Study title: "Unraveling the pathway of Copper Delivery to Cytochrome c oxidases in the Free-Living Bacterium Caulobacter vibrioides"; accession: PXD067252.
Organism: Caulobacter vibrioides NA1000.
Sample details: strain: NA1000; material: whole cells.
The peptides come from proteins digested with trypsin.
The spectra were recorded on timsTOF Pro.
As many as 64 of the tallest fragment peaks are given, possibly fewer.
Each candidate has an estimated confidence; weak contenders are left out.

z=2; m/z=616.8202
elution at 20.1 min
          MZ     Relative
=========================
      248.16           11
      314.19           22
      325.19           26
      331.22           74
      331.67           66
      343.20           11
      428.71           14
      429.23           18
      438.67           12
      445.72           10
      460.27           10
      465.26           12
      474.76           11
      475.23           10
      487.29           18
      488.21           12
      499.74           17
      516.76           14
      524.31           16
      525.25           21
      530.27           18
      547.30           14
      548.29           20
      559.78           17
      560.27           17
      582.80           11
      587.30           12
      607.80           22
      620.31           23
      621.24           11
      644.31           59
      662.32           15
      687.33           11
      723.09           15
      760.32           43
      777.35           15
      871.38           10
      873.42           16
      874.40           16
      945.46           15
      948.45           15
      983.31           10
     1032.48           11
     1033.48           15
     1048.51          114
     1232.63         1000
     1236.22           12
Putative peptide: AISALDDTDRR - 0.90
Modifications: none
Theoretical neutral mass: 1231.6157 Da
Intensity explained: 79%
Cleavages seen: 6 of 10
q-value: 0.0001
Observed mass: 1231.626 Da
Interpreted peaks: 331.22 -> y2, 547.30 -> y4, 662.32 -> y5, 331.67 -> y5++, 777.35 -> y6, 445.72 -> y7++, 1048.51 -> y9, 343.20 -> b4, 314.19 -> y2-NH3, 429.23 -> y3-NH3, 530.27 -> y4-NH3, 644.31 -> y5-H2O, 760.32 -> y6-NH3, 873.42 -> y7-NH3, 325.19 -> b4-H2O, 607.80 -> prec-H2O++, 1232.63 -> prec